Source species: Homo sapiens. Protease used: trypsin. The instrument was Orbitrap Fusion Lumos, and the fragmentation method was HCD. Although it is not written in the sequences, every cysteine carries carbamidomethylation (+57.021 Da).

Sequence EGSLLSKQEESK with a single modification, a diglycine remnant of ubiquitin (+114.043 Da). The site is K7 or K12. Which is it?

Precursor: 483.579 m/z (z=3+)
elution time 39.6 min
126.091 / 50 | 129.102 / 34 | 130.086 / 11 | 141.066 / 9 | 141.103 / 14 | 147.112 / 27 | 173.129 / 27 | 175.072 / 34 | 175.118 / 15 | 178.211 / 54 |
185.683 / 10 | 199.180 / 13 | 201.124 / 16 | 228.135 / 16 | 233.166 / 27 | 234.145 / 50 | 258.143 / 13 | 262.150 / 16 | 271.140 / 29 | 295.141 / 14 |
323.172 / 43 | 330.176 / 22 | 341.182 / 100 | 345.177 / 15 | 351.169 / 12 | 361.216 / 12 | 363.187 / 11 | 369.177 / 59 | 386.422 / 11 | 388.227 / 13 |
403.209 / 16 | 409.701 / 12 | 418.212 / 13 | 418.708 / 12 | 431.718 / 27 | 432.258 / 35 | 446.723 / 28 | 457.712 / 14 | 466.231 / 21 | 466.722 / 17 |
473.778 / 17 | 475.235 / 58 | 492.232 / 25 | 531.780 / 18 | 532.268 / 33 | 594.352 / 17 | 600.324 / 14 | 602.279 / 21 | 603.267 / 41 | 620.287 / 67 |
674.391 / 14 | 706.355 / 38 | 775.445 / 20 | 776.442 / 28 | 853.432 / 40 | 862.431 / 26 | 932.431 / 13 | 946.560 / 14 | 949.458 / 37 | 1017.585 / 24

Site assignment: K7 (EGSLLSK(gg)QEESK). There is a fit between y1 at 147.112, y2 at 234.145 and y5 at 620.287 and K7, and none between y1 at 147.112, y2 at 234.145 and y5 at 620.287 and K12.

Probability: 99%
Matched peaks: [(620.287, "y5"), (369.177, "b4-H2O"), (475.235, "y7++"), (234.145, "y2"), (603.267, "y5-NH3"), (949.458, "y7"), (129.102, "y1-H2O"), (431.718, "y6++"), (147.112, "y1"), (862.431, "y6"), (492.232, "y4"), (602.279, "y5-H2O"), (466.231, "y7-H2O++"), (531.780, "y8++"), (466.722, "y7-NH3++"), (345.177, "y3-H2O"), (932.431, "y7-NH3"), (258.143, "internal GSL"), (363.187, "y3"), (130.086, "y1-NH3")]